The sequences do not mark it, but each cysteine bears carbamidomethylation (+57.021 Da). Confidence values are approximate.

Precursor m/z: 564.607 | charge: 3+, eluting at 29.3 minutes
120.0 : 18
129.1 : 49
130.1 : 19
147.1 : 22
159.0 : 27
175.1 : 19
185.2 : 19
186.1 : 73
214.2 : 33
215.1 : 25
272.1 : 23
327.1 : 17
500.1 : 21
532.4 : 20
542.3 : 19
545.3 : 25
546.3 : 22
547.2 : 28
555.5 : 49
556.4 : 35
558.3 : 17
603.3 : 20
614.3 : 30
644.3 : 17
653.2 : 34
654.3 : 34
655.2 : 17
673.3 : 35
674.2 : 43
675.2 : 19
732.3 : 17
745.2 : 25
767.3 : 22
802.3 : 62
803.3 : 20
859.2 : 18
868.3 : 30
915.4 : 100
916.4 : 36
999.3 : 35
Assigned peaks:
y1: 147.1
y5: 603.3
y6: 732.3
b2: 272.1
b5: 674.2
b6: 745.2
b7: 859.2
b11^2: 653.2
y1-18: 129.1
b4 or b9^2: 545.3
b11-17^2 or b11-18^2: 644.3
b5 M+1: 675.2
Candidate peptides: {"DRLCEANTENTLQK": "99%"}
Modifications: only the fixed ones; Molecular formula: C67H114N22O27S; Explained intensity: 26%; Precursor neutral mass: 1690.799 Da

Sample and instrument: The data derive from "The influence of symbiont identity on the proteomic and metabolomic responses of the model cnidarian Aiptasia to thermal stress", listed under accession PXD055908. The sample was prepared from Exaiptasia diaphana. The sample: material: host tissue fraction (symbionts removed). Enzymatic digestion was performed using trypsin. MS/MS on Orbitrap Fusion Lumos, fragmentation by HCD. The fragment scans are low resolution (about ±0.5 m/z).